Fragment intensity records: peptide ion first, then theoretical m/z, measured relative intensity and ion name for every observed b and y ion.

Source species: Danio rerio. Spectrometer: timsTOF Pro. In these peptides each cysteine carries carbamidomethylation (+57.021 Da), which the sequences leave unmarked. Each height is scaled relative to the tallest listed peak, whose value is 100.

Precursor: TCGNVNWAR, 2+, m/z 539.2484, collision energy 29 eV
mz[262.086] = 34 = b2
mz[432.235] = 10 = y3
mz[433.150] = 37 = b4
mz[546.278] = 100 = y4
mz[645.347] = 49 = y5
mz[759.390] = 28 = y6
mz[816.411] = 51 = y7
mz[976.442] = 10 = y8

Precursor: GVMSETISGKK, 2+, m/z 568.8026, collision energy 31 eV
mz[275.208] = 40 = y2
mz[288.138] = 8 = b3
mz[332.229] = 32 = y3
mz[375.170] = 38 = b4
mz[419.261] = 100 = y4
mz[504.212] = 21 = b5
mz[532.345] = 21 = y5
mz[605.260] = 25 = b6
mz[633.393] = 71 = y6
mz[762.436] = 61 = y7
mz[805.376] = 30 = b8
mz[849.468] = 58 = y8
mz[980.508] = 10 = y9

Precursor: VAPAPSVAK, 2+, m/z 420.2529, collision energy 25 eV
mz[218.150] = 22 = y2
mz[268.166] = 13 = b3
mz[317.218] = 8 = y3
mz[339.203] = 14 = b4
mz[404.250] = 31 = y4
mz[501.303] = 100 = y5
mz[523.287] = 19 = b6
mz[572.340] = 81 = y6
mz[669.393] = 68 = y7
mz[740.430] = 14 = y8

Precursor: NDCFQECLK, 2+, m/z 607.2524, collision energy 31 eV
mz[230.077] = 10 = b2
mz[260.197] = 52 = y2
mz[390.108] = 53 = b3
mz[420.228] = 100 = y3
mz[537.176] = 51 = b4
mz[549.270] = 67 = y4
mz[677.329] = 64 = y5
mz[824.397] = 63 = y6
mz[954.308] = 20 = b7
mz[984.428] = 27 = y7
mz[1099.455] = 13 = y8